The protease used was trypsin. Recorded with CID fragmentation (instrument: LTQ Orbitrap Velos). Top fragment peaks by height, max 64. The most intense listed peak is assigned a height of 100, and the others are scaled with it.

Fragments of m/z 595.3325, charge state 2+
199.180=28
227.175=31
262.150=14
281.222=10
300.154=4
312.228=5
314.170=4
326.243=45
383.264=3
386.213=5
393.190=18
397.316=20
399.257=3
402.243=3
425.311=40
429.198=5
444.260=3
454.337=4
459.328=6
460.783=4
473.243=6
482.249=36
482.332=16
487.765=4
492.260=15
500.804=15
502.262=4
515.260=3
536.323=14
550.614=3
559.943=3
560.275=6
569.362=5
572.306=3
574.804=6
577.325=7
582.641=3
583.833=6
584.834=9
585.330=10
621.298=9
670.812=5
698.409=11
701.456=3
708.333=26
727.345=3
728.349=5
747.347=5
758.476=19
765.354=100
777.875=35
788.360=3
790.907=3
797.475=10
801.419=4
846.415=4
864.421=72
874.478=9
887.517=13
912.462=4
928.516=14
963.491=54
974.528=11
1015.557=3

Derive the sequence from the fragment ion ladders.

Since the precursor at m/z 595.3325 has charge 2+, its neutral mass is 1188.650 Da.

Take water plus a proton (19.018) as the start and read the y series from the C-terminus:
y2 262.150: +243.132 = a mass that would fit D + K, or R + S
y3 393.190: +131.040 = M
y4 492.260: +99.070 = V
y5 621.298: +129.038 = E
y6 708.333: +87.035 = S
y7 765.354: +57.021 = G
y8 864.421: +99.067 = V
y9 963.491: +99.070 = V
What remains between the final y ion and the whole peptide (MH+)? 226.17 = tentatively L/I + L/I

b series read N-terminus first; origin at a proton (1.007):
b2 227.175: +226.168 = tentatively L/I + L/I
b3 326.243: +99.068 = V
b4 425.311: +99.068 = V
b5 482.332: +57.021 = G
b6 569.362: +87.030 = S
b7 698.409: +129.047 = E
b8 797.475: +99.066 = V
b9 928.516: +131.041 = M
Gap between the last b ion and the whole peptide (MH+, less water): 243.13 = a mass that would fit D + K, or R + S

Partial sequence: [226.168 Da]VVGSEVM[243.132 Da].

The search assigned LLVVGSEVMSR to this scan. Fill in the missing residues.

Gap 226.168 -> LL (226.168)
Gap 243.132 -> SR (243.133)
Calculated mass 1188.654 Da; observed 1188.650 Da.

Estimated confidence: near certain
Peaks accounted for: 199.180 is a2 | 227.175 is b2 | 262.150 is y2 | 312.228 is internal LVV | 326.243 is b3 | 393.190 is y3 | 397.316 is a4 | 425.311 is b4 | 454.337 is a5 | 473.243 is y9-H2O^2+ | 482.249 is y9^2+ | 482.332 is b5 | 492.260 is y4 | 569.362 is b6 | 621.298 is y5 | 698.409 is b7 | 708.333 is y6 | 747.347 is y7-H2O | 765.354 is y7 | 797.475 is b8 | 846.415 is y8-H2O | 864.421 is y8 | 928.516 is b9 | 963.491 is y9